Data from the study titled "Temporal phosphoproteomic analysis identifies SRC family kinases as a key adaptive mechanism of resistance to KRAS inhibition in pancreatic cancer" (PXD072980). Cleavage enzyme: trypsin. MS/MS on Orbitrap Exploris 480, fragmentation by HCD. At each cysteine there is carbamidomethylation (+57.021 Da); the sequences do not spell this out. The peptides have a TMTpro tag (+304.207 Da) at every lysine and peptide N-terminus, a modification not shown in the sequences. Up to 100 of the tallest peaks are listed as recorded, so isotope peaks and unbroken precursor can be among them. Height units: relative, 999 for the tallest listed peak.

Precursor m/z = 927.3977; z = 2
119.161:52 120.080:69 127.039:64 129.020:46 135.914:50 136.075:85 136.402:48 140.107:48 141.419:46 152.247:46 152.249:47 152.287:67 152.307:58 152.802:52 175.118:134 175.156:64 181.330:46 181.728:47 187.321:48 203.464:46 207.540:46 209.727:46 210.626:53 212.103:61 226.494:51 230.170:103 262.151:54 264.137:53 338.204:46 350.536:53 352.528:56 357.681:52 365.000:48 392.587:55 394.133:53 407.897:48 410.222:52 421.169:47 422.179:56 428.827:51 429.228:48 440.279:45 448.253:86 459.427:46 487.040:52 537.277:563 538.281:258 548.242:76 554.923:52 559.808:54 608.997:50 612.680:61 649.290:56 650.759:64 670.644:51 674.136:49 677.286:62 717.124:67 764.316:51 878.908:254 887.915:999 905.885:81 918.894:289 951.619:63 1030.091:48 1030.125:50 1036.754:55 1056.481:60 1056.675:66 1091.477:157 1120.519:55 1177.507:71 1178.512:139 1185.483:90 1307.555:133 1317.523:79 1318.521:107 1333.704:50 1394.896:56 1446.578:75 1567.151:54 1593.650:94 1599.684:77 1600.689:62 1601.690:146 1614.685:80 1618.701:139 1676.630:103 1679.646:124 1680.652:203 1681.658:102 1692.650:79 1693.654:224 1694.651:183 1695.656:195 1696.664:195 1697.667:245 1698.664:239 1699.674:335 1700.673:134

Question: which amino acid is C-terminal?
R (arginine).

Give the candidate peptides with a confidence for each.
  Y(ph)ESSSYTDQFSR (0.99)

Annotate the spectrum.
120.080: imm. F
136.075: imm. Y
175.118: y1
262.151: y2
537.277: y4
538.281: y4 M+1
548.242: b1
649.290: a2
677.286: b2
764.316: b3
1177.507: y10
1317.523: b8
1318.521: b8 M+1

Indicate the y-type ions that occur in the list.
y1, y2, y4 and y10.